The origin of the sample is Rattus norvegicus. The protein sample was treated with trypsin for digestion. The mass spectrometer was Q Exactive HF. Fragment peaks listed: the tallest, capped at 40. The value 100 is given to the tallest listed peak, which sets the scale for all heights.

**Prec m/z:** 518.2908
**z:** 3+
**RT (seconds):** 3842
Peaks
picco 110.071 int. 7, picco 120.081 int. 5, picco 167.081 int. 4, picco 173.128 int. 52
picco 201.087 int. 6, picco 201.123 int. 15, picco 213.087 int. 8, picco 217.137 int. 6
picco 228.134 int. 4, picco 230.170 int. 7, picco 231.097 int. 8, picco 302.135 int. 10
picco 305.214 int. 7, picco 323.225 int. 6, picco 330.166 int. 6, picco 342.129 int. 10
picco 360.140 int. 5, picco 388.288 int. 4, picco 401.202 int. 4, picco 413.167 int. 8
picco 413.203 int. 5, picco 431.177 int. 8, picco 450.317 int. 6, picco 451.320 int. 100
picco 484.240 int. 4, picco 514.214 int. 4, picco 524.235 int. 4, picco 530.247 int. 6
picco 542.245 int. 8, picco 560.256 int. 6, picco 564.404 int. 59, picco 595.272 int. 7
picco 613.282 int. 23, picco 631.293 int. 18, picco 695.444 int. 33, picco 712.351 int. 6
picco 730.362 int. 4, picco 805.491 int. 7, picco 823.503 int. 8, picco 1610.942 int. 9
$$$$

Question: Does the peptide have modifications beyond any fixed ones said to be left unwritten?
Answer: Yes. To report: a TMTpro tag on K11.

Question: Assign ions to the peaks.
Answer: 451.320 [y1], 564.404 [y2], 695.444 [y3], 823.503 [y4], 201.123 [b2], 330.166 [b3], 560.256 [b5], 631.293 [b6], 730.362 [b7], 805.491 [y4-18], 413.203 [b4-18], 542.245 [b5-18], 613.282 [b6-18], 712.351 [b7-18], 173.128 [a2], 201.087 [internal EA], 213.087 [internal ET-18], 228.134 [internal VQ], 231.097 [internal ET], 302.135 [internal TEA], 342.129 [internal ETE-18], 360.140 [internal ETE], 401.202 [internal TEAV], 431.177 [internal ETEA], 305.214 [tag ion]

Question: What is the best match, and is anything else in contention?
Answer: TVETEAVQMLK(+304.21), confident

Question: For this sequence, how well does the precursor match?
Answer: We calculate m/z 518.2907, so the error is +0.2 ppm.

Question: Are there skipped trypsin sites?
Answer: Missed sites: 0.